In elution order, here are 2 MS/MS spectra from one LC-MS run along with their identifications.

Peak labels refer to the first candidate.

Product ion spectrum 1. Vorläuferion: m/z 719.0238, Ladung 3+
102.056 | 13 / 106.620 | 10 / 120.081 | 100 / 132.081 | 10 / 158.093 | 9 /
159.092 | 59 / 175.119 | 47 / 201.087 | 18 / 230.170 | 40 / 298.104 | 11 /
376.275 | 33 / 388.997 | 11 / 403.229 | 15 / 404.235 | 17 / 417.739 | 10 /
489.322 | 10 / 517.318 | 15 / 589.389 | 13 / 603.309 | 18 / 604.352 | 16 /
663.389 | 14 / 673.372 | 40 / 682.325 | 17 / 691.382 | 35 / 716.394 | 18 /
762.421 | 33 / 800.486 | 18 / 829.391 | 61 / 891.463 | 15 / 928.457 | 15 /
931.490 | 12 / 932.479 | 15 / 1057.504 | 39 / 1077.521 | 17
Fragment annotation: {"175.119": "y1 +R", "403.229": "y3 +LD", "603.309": "y5 +AE", "716.394": "y6 +L", "931.490": "y8 +SQ", "404.235": "b2 +[TMT6plex]-SS", "517.318": "b3 +L", "604.352": "b4 +S", "691.382": "b5 +S", "762.421": "b6 +A", "891.463": "b7 +E", "1077.521": "b9 +AD", "158.093": "y1-NH3", "673.372": "b5-H2O", "489.322": "a3", "663.389": "a5", "201.087": "int AE", "102.056": "immonium E", "120.081": "immonium F", "230.170": "whole tag"}
Candidate: [TMT6plex]-SSLSSAEADFSQLAELDR
Match confidence: 0.99
Mods: a TMT 6/10/11-plex tag on the N-terminus
Mass error: -6.9 ppm
Backbone bonds with an ion: 12 of 17
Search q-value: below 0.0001
Species: Danio rerio
Order taken from the database: S1-S2, A8-D9, S11-Q12, A14-E15, L16-D17

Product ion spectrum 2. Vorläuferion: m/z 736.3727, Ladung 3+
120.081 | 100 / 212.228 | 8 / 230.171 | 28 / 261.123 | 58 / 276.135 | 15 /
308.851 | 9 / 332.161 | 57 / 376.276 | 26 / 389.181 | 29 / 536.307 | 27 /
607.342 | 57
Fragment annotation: {"376.276": "y1 +K[TMT6plex]", "536.307": "y2 +C[Carbamidomethyl]", "607.342": "y3 +A", "261.123": "b2 +[Acetyl]-AF", "332.161": "b3 +A", "389.181": "b4 +G", "276.135": "int FAG", "120.081": "immonium F", "230.171": "whole tag"}
Candidate: [Acetyl]-AFAGVLNDADISAALEAC[Carbamidomethyl]K[TMT6plex]
Match confidence: 0.90
Mods: acetylation on the N-terminus, carbamidomethylation on C18 and a TMT 6/10/11-plex tag on K19
Mass error: -8.1 ppm
Backbone bonds with an ion: 6 of 18
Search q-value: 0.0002
Species: Danio rerio
Order taken from the database: A1-F2, V5-E16

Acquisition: Sample origin: Danio rerio. Experimental condition: material: testis; time: 21 days exposure. The protein sample was treated with trypsin for digestion. Recorded on Q Exactive.